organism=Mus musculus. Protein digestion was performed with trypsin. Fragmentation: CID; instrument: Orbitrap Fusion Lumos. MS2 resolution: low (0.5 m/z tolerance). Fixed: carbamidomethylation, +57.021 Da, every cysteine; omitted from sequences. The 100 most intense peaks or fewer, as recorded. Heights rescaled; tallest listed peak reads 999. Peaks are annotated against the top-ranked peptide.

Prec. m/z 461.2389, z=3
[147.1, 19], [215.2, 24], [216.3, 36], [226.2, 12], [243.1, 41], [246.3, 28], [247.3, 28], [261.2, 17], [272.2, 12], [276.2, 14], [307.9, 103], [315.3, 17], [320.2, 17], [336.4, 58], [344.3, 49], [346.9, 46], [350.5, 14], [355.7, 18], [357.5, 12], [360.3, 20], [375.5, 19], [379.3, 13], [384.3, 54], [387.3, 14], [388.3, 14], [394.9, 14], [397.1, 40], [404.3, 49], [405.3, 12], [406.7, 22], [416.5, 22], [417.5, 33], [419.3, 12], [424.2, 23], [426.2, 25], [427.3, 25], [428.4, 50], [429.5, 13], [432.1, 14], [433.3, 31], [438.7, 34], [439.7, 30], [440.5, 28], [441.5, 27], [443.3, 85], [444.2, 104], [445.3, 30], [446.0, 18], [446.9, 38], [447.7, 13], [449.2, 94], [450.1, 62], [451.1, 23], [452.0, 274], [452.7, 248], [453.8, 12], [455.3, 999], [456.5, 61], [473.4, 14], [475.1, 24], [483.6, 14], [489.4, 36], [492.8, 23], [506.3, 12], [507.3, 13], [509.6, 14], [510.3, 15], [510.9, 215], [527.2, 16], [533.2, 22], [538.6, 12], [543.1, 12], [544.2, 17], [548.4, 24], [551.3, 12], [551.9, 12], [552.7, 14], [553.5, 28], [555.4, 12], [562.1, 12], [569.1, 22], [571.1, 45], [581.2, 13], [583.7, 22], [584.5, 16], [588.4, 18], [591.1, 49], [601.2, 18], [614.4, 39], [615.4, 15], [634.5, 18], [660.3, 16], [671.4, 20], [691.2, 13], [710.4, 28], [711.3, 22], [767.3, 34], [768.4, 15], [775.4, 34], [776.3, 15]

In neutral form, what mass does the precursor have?
1380.695 Da, which is the difference m/z − 1.00728 multiplied by 3.

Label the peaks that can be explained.
307.9 → y6^2 or b5^2
449.2 → y9^2
455.3 → p-H2O^3

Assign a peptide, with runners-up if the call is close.
IRSQEPGSGPPEK
Match probability: 98%
Other contenders: none close